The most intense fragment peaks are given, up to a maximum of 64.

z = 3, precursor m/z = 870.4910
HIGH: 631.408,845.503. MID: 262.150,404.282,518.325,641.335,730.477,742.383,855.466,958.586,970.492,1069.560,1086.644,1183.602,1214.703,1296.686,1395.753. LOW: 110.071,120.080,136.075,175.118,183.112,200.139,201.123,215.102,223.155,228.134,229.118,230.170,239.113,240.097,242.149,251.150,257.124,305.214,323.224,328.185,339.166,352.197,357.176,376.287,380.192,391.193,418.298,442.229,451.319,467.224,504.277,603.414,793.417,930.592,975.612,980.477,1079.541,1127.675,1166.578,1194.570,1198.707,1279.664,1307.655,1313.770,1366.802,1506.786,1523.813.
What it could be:
* [TMTpro]-VNIVDLQQVINVDLTHIESR | very high, 99%
Modified residues: a TMTpro tag on the N-terminus; Molecular formula: C108[13C]7H194N30[15N]2O36; Precursor error: +0.1 ppm; Share of listed intensity explained: 91%; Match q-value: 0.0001; Taxon: Mus musculus; Neutral mass: 2608.451 Da; Order taken from the database: none
Interpreted peaks:
Imm-H: 110.07
y1: 175.12
NI-CO internal: 200.14
DL-CO internal: 201.12
VD internal: 215.10
HI-CO internal: 223.16
NI internal: 228.13
DL internal: 229.12
TH internal: 239.11
LQ internal: 242.15
HI internal: 251.15
QQ internal: 257.12
y2: 262.15
cleaved tag: 305.21
IVD internal: 328.19
LTH internal: 352.20
DLQ internal: 357.18
a1: 376.29
HIE internal: 380.19
y3: 391.19
b1: 404.28
NIVD internal: 442.23
DLTH internal: 467.22
y4: 504.28
b2: 518.33
a3: 603.41
b3: 631.41
y5: 641.34
b4: 730.48
y6: 742.38
b5: 845.50
y7: 855.47
a6: 930.59
b6: 958.59
y8: 970.49
y9: 1069.56
b7: 1086.64
y10-NH3: 1166.58
y10: 1183.60
b8: 1214.70
y11-NH3: 1279.66
y11: 1296.69
b9: 1313.77
y12: 1395.75
y13-NH3: 1506.79
y13: 1523.81

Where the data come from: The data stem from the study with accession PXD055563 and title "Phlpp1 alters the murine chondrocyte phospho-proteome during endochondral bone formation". The specimen is from Mus musculus. Sample conditions: material: chondrocytes; extract: total protein (unenriched); fraction: 11. The digest was prepared with trypsin. The instrument in this experiment was Orbitrap Fusion Lumos.